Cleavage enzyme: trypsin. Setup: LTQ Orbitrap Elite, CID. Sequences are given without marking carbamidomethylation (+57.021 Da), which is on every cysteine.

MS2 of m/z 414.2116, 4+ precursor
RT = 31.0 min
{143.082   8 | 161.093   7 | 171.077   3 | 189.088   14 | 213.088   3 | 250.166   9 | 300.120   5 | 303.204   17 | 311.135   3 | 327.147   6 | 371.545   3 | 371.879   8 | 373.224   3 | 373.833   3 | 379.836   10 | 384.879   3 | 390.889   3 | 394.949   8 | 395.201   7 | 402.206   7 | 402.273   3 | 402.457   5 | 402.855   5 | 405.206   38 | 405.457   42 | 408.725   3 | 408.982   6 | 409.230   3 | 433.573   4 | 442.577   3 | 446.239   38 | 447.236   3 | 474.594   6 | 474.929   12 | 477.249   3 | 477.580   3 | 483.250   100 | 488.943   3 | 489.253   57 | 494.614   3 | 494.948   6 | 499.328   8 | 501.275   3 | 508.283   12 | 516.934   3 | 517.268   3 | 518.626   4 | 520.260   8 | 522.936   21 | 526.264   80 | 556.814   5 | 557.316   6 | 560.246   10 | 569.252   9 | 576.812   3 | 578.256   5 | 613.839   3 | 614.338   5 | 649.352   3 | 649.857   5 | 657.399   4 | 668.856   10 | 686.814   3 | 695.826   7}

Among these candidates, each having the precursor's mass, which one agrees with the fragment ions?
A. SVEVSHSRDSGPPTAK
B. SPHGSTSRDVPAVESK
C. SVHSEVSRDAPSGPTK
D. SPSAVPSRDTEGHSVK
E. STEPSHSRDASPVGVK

Choose E, STEPSHSRDASPVGVK.

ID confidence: almost certain, 99%
Annotated peaks: {"y3": 303.204, "y4": 402.273, "y5": 499.328, "y5(2+)": 250.166, "y7": 657.399, "y10(2+)": 508.283, "y11(2+)": 576.812, "y11(3+)": 384.879, "y13(2+)": 668.856, "y13(3+)": 446.239, "y14(3+)": 489.253, "y15(3+)": 522.936, "b2": 189.088, "b11(2+)": 578.256, "b2-18": 171.077, "b3-18": 300.120, "b6-18(2+)": 311.135, "b11-18(2+)": 569.252, "b14-18(2+)": 695.826, "a2": 161.093}